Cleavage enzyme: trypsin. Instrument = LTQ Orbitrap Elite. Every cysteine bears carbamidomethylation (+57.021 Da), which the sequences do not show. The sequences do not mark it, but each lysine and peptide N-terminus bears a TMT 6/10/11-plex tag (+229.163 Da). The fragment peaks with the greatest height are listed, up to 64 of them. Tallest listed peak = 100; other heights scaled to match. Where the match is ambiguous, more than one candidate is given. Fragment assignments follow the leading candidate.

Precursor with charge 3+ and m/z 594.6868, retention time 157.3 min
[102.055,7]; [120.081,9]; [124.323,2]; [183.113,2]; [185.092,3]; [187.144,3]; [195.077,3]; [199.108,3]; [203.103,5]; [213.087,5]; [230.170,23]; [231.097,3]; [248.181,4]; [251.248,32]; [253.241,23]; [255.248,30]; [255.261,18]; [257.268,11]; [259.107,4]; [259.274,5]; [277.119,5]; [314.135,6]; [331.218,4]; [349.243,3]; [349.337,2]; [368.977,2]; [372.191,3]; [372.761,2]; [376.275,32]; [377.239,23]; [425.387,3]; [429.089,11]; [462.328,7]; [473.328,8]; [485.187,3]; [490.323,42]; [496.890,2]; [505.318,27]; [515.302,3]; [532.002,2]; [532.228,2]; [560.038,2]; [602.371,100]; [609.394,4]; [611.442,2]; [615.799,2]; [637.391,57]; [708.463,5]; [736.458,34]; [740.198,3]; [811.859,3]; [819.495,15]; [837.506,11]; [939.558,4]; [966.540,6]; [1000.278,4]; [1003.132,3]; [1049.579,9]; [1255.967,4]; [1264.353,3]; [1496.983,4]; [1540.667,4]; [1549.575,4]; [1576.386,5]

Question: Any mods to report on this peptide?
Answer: Nope.

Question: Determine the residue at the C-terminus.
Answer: It is lysine (K).

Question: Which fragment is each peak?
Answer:
- y1, 376.275
- y2, 505.318
- y3, 602.371
- b1, 377.239
- b2, 490.323
- b3, 637.391
- b4, 736.458
- b5, 837.506
- b6, 966.540
- b5-H2O, 819.495
- b7-H2O, 1049.579
- a1, 349.243
- a2, 462.328
- a3, 609.394
- a4, 708.463
- int(TE-CO), 203.103
- int(TE-H2O), 213.087
- int(TE), 231.097
- immonium E, 102.055
- immonium F, 120.081
- tag ion, 230.170

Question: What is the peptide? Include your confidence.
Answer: FIFVTETLPEK
Est. probability: 99%